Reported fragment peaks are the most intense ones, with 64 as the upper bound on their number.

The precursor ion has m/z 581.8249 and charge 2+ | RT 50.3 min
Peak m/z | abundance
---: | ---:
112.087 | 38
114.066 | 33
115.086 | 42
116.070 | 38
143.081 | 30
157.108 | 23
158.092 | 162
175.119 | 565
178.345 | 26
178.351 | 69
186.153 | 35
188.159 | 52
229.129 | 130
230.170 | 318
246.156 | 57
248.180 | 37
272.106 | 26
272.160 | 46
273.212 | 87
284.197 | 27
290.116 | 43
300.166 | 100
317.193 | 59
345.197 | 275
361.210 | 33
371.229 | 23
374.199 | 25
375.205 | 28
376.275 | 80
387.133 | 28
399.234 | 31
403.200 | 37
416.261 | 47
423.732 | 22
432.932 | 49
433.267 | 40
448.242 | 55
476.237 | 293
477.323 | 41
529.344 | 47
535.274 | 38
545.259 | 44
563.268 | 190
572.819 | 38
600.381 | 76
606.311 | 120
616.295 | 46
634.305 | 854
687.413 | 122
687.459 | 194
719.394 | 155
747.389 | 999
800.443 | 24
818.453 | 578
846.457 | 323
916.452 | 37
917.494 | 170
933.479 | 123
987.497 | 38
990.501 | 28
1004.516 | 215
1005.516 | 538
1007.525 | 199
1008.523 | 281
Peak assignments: b5+ at 747.389, b4+ at 634.305, y8+ at 818.453, y1+ at 175.119, b6+ at 846.457, cleaved tag at 230.170, b2+ at 476.237, b1+ at 345.197, b3+ at 563.268, b7+ at 917.494, y1-NH3+ at 158.092, a5+ at 719.394, y2-NH3+ at 229.129, y7+ at 687.413, a4+ at 606.311, y3-NH3+ at 300.166, y6+ at 600.381, y3+ at 317.193, y2+ at 246.156, a2+ at 448.242, y5+ at 529.344, y4+ at 416.261, b4-H2O+ at 616.295, SAL internal at 272.160, b3-H2O+ at 545.259, MSA internal at 290.116, AA-CO internal at 115.086, a3+ at 535.274, parent-H2O++ at 572.819, Imm-R-NH3 at 112.087, MSAL internal at 403.200, y4-NH3+ at 399.234, AA internal at 143.081, ALV internal at 284.197, MSA-H2O internal at 272.106, y8-H2O+ at 800.443, SALV internal at 371.229, y1-H2O+ at 157.108
Sequence: (+229.16)-DMSALVAAR
How sure: almost certain, 99%
Modifications: a TMT 6/10/11-plex tag on the N-terminus
Molecular formula: C46[13C]4H88N13[15N]O15S
Calculated mass: 1161.6379 Da
Mass error: -2.3 ppm
Share of listed intensity explained: 72%
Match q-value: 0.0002
Protein's organism: Homo sapiens
Precursor neutral mass: 1161.635 Da
Residues the ladder does not order: none

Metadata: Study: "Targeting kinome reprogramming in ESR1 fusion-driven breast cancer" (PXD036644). Organisms in this study: Homo sapiens and Mus musculus. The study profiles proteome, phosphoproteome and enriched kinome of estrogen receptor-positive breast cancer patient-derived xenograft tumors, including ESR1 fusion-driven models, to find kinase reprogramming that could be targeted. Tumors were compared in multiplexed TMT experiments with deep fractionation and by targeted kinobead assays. Cryo-pulverized tumors lysed in 8M urea, LysC/trypsin digested, TMT11 labelled, high-pH RP fractionated (96 to 25 fractions); Fe-NTA phosphopeptide enrichment; Easy-nLC 1200 with Orbitrap Fusion Lumos, HCD. Recorded for this sample: material: patient-derived xenograft tumor; clinical group: ER-positive breast cancer; fraction: 05. The peptides come from proteins digested with trypsin. Fragmentation technique: HCD.